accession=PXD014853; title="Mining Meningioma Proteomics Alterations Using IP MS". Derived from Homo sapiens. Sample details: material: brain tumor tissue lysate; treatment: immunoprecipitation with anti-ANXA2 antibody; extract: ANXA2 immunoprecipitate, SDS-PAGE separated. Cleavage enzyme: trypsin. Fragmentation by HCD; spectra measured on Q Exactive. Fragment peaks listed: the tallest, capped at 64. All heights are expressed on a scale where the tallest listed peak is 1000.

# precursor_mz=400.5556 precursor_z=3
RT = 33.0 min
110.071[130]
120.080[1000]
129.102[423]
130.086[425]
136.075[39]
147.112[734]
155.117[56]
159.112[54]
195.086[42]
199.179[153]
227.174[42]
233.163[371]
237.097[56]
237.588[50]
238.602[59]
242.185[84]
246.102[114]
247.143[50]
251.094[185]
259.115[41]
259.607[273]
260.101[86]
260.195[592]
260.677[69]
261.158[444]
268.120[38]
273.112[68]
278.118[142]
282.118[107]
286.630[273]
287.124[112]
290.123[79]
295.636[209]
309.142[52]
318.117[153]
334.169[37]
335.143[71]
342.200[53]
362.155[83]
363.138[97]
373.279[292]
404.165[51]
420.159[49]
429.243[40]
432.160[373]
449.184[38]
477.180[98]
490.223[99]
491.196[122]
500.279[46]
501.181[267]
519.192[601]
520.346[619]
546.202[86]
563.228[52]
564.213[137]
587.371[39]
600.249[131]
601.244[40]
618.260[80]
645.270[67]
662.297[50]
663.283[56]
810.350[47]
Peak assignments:
- 147.11: y1
- 260.20: y2
- 373.28: y3
- 520.35: y4
- 260.68: y4++
- 129.10: y1-H2O
- 130.09: y1-NH3
- 242.19: y2-H2O
- 362.16: b3-H2O
- 363.14: b3-NH3
- 477.18: b4-NH3
- 238.60: b4-H2O++
- 563.23: b5-H2O
- 564.21: b5-NH3
- 282.12: b5-H2O++
- 662.30: b6-H2O
- 663.28: b6-NH3
- 810.35: b7-NH3
- 199.18: internal-LI-CO
- 227.17: internal-LI
- 233.16: internal-FL-CO
- 247.14: internal-VF
- 261.16: internal-FL
- 110.07: H immonium
- 120.08: F immonium
Proposed peptides:
1. QGH(+57.02)NSVFLIK, 0.35
2. something else, 0.65
Neutral mass: 1198.645 Da